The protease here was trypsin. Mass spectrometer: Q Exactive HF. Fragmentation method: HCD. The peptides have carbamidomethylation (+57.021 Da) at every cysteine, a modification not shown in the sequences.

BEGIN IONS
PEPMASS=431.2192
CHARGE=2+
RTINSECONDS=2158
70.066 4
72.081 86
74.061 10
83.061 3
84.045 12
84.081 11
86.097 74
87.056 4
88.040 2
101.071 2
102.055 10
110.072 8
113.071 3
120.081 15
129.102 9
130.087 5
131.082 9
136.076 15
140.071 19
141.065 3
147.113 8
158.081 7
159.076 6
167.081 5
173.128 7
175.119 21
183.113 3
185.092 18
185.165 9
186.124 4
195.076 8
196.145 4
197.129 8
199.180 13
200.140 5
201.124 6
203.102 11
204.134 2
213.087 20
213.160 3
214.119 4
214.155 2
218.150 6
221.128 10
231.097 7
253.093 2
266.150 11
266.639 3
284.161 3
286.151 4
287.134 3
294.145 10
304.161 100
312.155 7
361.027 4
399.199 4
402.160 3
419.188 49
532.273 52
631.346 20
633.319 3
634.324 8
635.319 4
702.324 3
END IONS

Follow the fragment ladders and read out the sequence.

The precursor m/z of 431.2192 at charge 2+ translates to a neutral mass of 860.424 Da.

Series: y; read from: C-terminus; start: water plus a proton (19.018):
y1 175.119: +156.101 = R
y2 304.161: +129.042 = E
y3 419.188: +115.027 = D
y4 532.273: +113.085 = L/I
y5 631.346: +99.073 = V
MH+ - last y ion: 230.09 = a gap that fits E + T (order open)

The steps fix <230.09>VLDER, where a mass stands for residues that they leave open. Any L could be I.

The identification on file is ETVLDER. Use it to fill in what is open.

230.09 Da is ET, whose residues add up to 230.090.
Peptide mass: 860.424 Da (calculated).

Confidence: 99%
Peak annotations: 175.119: y1; 304.161: y2; 419.188: y3; 532.273: y4; 266.639: y4++; 631.346: y5; 231.097: b2; 286.151: y2-H2O; 287.134: y2-NH3; 402.160: y3-NH3; 213.087: b2-H2O; 312.155: b3-H2O; 102.055: a1; 203.102: a2; 173.128: TV-CO internal; 183.113: TV-H2O internal; 185.165: VL-CO internal; 201.124: TV internal; 213.160: VL internal; 72.081: Imm-V; 74.061: Imm-T; 84.045: Imm-E-H2O; 86.097: Imm-L/I; 88.040: Imm-D